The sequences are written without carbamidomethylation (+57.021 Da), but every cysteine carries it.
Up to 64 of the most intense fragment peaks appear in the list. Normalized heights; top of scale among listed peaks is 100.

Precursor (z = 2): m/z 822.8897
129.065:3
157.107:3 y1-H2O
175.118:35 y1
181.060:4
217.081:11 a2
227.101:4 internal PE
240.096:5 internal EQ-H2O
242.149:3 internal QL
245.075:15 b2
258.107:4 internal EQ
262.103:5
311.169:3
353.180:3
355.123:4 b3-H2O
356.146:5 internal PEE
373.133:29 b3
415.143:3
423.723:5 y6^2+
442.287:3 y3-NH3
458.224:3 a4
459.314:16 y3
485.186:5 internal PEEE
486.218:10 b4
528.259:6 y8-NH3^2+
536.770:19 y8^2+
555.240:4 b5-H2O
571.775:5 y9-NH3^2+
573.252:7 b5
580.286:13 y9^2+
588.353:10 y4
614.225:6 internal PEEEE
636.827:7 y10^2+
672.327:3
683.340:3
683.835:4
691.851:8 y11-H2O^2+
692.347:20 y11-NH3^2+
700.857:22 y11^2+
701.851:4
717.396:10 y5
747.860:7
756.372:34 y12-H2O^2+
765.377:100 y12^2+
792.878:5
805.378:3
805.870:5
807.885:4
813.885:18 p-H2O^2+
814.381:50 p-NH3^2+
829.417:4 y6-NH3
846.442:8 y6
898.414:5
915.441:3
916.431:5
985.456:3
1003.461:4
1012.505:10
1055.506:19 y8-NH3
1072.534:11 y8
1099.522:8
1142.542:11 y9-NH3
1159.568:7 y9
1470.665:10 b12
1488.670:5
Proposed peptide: DEQLSPEEEEKRR (confident)
Monoisotopic mass: 1643.7751 Da | Precursor mass error: -6.2 ppm | Bonds covered: 10 of 12 | Taxon: Homo sapiens

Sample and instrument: Sample species: Homo sapiens. Digestion enzyme: trypsin. The experiment used HCD for fragmentation.